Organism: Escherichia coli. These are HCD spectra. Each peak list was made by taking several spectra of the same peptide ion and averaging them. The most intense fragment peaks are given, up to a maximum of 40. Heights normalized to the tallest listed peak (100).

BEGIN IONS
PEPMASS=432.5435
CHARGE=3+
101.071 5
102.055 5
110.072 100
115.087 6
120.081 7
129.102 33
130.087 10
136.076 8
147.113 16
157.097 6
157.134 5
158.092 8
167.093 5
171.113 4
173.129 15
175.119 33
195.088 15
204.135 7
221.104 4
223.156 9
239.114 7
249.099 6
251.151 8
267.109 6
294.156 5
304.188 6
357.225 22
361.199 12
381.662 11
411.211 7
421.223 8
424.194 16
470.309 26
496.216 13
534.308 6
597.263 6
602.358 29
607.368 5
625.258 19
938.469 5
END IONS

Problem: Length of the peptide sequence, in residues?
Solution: 11 residues in total.

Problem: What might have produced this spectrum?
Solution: HGVSDEHIVM[+15.9949]R, almost certain

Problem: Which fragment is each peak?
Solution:
102.055,E immonium
110.072,H immonium
129.102,int(GV-CO)
157.097,int(GV)
158.092,y1-NH3
167.093,a2
175.119,y1
195.088,b2
223.156,int(HI-CO)
239.114,int(EH-CO)
249.099,int(EH-H2O)
251.151,int(HI)
267.109,int(EH)
294.156,b3
357.225,y3-CH4SO
381.662,b7++
411.211,parent-CH4SO+++
421.223,y3
470.309,y4-CH4SO
496.216,b5
534.308,y4
597.263,a6
607.368,y5-CH4SO
625.258,b6
938.469,y8-CH4SO